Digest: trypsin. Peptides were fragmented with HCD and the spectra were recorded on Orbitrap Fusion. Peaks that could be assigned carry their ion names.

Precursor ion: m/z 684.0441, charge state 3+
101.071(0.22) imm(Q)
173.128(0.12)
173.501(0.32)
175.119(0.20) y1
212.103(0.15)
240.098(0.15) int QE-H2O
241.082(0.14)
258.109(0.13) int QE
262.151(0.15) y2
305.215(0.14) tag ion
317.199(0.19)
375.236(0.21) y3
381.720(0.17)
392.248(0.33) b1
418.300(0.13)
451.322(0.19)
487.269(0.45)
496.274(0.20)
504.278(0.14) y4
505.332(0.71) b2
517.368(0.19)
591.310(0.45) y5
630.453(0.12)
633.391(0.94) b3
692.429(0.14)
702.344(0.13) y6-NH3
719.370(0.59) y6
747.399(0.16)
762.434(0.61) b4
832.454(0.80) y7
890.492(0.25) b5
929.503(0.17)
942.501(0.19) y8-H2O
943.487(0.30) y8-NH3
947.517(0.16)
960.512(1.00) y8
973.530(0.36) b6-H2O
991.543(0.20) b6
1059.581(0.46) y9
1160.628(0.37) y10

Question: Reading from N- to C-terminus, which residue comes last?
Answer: Arginine (R).

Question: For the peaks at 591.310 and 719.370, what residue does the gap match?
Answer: Peak-to-peak difference 128.060; matches glutamine (Q), residue mass 128.059.

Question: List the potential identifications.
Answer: (+304.21)-SLQEQTVQLQSELSR (confidence 99%)